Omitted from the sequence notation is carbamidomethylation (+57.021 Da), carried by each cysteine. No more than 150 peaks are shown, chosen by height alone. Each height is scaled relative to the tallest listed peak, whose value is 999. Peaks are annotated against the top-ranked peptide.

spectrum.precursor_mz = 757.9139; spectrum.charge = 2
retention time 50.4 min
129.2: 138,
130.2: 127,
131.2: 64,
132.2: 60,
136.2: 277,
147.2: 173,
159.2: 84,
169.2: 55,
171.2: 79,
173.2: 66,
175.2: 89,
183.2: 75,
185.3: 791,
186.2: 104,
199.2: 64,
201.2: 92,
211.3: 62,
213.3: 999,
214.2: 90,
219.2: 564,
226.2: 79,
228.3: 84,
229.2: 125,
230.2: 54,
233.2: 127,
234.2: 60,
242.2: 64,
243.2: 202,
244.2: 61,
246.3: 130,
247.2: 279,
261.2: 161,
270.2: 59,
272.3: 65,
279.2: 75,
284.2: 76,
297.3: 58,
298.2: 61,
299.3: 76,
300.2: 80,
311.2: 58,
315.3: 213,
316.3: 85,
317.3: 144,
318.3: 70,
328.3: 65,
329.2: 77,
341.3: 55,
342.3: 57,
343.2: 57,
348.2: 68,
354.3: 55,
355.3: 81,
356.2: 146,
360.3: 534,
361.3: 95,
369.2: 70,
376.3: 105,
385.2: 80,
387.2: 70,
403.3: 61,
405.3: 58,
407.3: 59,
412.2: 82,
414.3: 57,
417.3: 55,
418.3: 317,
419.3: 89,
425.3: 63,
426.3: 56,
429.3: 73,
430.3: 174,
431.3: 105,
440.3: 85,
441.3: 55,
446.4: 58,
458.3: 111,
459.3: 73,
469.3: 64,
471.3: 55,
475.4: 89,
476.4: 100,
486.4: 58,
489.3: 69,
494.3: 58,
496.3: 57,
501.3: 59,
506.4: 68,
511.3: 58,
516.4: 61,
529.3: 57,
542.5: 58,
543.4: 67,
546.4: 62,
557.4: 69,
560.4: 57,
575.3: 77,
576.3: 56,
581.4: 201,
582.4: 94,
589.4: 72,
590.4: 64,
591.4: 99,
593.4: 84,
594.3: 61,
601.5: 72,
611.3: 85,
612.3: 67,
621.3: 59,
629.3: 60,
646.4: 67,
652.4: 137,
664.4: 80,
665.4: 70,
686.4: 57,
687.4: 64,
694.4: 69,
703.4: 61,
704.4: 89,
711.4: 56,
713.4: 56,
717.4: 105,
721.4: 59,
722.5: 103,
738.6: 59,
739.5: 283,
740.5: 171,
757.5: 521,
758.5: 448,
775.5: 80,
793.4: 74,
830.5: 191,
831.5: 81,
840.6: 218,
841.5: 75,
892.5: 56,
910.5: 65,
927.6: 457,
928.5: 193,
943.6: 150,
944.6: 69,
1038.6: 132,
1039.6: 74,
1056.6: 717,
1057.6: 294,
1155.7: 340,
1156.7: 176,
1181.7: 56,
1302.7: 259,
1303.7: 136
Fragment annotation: {"147.2": "y1 +K", "246.3": "y2 +V", "317.3": "y3 +A", "418.3": "y4 +T", "581.4": "y5 +Y", "652.4": "y6 +A", "739.5": "y7 +S", "840.6": "y8 +T", "927.6": "y9 +S", "1056.6": "y10 +E", "1155.7": "y11 +V", "1302.7": "y12 +F", "213.3": "b2 +VL", "360.3": "b3 +F", "129.2": "y1-H2O", "228.3": "y2-H2O", "229.2": "y2-NH3", "299.3": "y3-H2O", "722.5": "y7-NH3", "910.5": "y9-NH3", "1038.6": "y10-H2O", "342.3": "b3-H2O", "185.3": "a2", "560.4": "a5", "136.2": "immonium Y", "361.3": "b3 iso1", "419.3": "y4 iso1", "582.4": "y5 iso1", "740.5": "y7 iso1", "841.5": "y8 iso1", "928.5": "y9 iso1", "1057.6": "y10 iso1", "1156.7": "y11 iso1", "1303.7": "y12 iso1"}
Peptide: VLFVESTSAYTAVK [very high]
Modifications: none
Elemental formula: C70H111N15O22
Calculated monoisotopic mass: 1513.8028 Da
Precursor error: +6.9 ppm
Matched intensity: 44%
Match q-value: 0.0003
Taxon: Trypanosoma brucei
Order taken from the database: V1-L2

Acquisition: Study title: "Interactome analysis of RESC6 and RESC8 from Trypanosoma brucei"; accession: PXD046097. Source organism: Trypanosoma brucei. Conditions of this sample: strain: procyclic form 29-13; material: mitochondrial extract; extract: streptavidin pulldown of biotinylated proteins; genotype: RESC8-TurboID, RESC14 RNAi. The sample was digested using trypsin. Acquisition details: instrument Orbitrap Fusion Lumos, fragmentation HCD. Expect fragment mass errors of up to 0.5 m/z.